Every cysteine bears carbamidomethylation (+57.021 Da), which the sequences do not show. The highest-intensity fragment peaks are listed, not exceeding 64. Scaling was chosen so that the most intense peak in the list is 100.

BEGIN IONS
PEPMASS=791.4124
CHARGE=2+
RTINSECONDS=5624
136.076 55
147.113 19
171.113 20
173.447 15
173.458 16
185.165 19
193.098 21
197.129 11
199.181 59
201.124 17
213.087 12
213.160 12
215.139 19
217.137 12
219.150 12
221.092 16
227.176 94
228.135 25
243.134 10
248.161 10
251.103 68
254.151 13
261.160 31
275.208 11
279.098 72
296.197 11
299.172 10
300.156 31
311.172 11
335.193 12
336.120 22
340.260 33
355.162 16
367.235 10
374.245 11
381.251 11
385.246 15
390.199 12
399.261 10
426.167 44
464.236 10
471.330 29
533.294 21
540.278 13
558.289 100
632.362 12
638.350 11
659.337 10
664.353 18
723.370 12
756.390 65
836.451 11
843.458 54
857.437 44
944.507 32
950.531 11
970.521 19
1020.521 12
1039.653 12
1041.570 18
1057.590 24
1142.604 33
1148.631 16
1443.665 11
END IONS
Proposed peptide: DYFVITPNVGVETK
Reliability: very high
Calculated mass: 1580.8086 Da; Matched intensity: 28%; Bonds covered: 9 of 13; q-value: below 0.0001; Species: Fusobacterium nucleatum; Observed mass: 1580.810 Da
Fragment ions:
136.08 → imm. Y
147.11 → y1
248.16 → y2
251.10 → a2
279.10 → b2
311.17 → int. PNV
426.17 → b3
533.29 → y5
632.36 → y6
843.46 → y8
944.51 → y9
1057.59 → y10
Probably co-isolated: LILVTAITPTPAGEGK (2+, m/z 790.97): b2 227.18, b3 340.26, y4 390.20, y6 558.29, y7 659.34, y8 756.39, y9 857.44, y10 970.52, y12 1142.60

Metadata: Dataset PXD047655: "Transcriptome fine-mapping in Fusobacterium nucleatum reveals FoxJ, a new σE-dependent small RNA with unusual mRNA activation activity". Taxon: Fusobacterium nucleatum subsp. nucleatum ATCC 23726. Conditions of this sample: strain: ATCC 23726; material: cells; genome: NZ_CP028109.1. The protein sample was treated with trypsin for digestion. Instrument: Orbitrap Fusion; fragmentation: HCD.